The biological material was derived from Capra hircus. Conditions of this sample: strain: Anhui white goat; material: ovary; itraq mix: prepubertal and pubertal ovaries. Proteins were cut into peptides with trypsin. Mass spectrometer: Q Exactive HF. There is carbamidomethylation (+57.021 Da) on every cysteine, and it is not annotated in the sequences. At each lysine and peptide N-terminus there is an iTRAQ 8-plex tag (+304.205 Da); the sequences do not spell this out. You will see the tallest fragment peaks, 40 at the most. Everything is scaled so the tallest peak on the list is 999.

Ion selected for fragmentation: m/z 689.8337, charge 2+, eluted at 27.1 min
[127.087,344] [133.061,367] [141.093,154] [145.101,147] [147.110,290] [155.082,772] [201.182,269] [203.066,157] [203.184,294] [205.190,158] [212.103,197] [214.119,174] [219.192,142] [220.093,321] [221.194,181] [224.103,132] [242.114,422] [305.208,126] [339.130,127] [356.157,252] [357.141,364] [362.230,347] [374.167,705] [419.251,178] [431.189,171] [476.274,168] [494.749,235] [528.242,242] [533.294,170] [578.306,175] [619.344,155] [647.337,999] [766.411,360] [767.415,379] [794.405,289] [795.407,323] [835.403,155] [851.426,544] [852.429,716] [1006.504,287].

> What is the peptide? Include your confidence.
GGGGNFGPGPGSN
Probability: 99%
Close rivals: none found

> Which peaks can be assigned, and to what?
int. GP-CO: 127.087
y1: 133.061
int. GP: 155.082
y2-NH3: 203.066
int. GPG: 212.103
y2: 220.093
int. PGS-H2O: 224.103
int. PGS: 242.114
y4-H2O: 356.157
y4-NH3: 357.141
b1: 362.230
y4: 374.167
b2: 419.251
y5: 431.189
b3: 476.274
y6: 528.242
b4: 533.294
a5: 619.344
b5: 647.337
a6: 766.411
b6: 794.405
b7: 851.426